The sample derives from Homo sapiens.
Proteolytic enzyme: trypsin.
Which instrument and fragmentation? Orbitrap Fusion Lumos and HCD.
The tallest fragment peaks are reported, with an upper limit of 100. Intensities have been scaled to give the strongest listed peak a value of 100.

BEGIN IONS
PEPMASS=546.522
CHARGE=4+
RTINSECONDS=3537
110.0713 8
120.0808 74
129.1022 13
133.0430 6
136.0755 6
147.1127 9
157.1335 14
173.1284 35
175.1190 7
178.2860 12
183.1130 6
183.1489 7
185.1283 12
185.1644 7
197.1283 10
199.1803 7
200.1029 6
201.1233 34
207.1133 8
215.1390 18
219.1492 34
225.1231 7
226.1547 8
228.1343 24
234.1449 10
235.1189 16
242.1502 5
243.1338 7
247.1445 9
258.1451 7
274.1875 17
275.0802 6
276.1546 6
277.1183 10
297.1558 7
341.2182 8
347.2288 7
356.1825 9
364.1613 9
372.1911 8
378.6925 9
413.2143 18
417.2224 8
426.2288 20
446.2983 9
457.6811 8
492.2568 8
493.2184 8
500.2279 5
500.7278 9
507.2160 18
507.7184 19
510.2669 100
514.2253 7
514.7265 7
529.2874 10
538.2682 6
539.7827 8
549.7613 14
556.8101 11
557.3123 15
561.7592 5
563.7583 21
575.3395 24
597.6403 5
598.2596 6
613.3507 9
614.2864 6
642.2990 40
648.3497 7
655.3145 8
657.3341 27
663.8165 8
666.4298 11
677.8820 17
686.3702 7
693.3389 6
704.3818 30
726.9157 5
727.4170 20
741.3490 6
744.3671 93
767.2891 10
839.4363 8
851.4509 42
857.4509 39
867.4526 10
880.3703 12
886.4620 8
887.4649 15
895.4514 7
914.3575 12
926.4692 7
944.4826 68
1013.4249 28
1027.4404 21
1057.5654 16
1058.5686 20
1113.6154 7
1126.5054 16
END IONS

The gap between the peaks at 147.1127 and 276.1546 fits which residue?
With a residue mass of 129.0426, glutamate (E) matches the gap of 129.0419.

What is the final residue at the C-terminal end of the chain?
Lysine [K].

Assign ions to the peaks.
147.1127 -> y1 | 276.1546 -> y2 | 413.2143 -> y3 | 207.1133 -> y3^2+ | 510.2669 -> y4 | 657.3341 -> y5 | 744.3671 -> y6 | 857.4509 -> y7 | 944.4826 -> y8 | 1057.5654 -> y9 | 529.2874 -> y9^2+ | 247.1445 -> b2 | 642.2990 -> b7 | 1013.4249 -> b11 | 507.2160 -> b11^2+ | 1126.5054 -> b12 | 563.7583 -> b12^2+ | 663.8165 -> b14^2+ | 129.1022 -> y1-18 | 258.1451 -> y2-18 | 492.2568 -> y4-18 | 839.4363 -> y7-18 | 926.4692 -> y8-18 | 219.1492 -> a2 | 173.1284 -> internal LS-28 | 183.1130 -> internal LS-18 | 201.1233 -> internal LS | 228.1343 -> internal GGL | 235.1189 -> internal PH | 275.0802 -> internal C(cam)GG | 341.2182 -> internal GGLL | 364.1613 -> internal PHE | 110.0713 -> H immonium | 120.0808 -> F immonium | 133.0430 -> C(cam) immonium | 507.7184 -> b11^2+ 13C | 1058.5686 -> y9 13C

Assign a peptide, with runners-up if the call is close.
VFGHSGGPC(cam)GGLLSLSFPHEK - 99%

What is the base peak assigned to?
m/z 510.2669 is y4: the last 4 residues (PHEK), charge 1+.